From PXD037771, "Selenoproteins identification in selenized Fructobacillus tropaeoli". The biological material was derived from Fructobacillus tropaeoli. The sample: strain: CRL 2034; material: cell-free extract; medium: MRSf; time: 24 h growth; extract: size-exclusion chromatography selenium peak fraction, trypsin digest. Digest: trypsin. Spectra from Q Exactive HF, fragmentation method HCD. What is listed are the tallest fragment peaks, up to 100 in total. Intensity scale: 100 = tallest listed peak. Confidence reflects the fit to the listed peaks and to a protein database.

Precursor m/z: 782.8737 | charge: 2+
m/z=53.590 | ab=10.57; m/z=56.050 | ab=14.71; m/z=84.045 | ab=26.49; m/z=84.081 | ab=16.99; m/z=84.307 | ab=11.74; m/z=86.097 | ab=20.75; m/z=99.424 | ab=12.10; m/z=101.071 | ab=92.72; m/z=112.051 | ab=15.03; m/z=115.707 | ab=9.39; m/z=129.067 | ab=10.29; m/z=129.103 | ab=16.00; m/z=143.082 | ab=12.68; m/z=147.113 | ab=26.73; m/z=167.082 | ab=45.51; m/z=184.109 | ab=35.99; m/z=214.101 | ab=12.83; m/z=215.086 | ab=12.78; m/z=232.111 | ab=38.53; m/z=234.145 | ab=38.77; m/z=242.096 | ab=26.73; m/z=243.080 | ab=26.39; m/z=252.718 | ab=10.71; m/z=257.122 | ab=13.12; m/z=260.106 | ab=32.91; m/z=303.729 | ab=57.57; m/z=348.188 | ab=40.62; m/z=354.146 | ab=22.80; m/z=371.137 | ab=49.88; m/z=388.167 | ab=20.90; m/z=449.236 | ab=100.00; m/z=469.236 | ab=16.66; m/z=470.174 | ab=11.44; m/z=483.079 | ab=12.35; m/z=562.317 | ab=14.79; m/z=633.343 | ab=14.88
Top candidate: QMQQNSTNAITNSK (0.99)
PTMs: none; Theoretical neutral mass: 1563.7311 Da; Precursor mass error: +1.1 ppm; Matched intensity: 62%; Cleavages seen: 7 of 13; Species: Fructobacillus tropaeoli; Measured neutral mass: 1563.733 Da; Residues the ladder does not order: Q1-M2, Q4-A9
Fragment matches:
y4: 449.24
a1: 101.07
b3-NH3: 371.14
y3: 348.19
y2: 234.15
a2: 232.11
b2: 260.11
y1: 147.11
b2-H2O: 242.10
imm Q-NH3: 84.05
b2-NH3: 243.08
b3: 388.17
imm L/I: 86.10
imm K-NH3: 84.08
y1-H2O: 129.10
y5: 562.32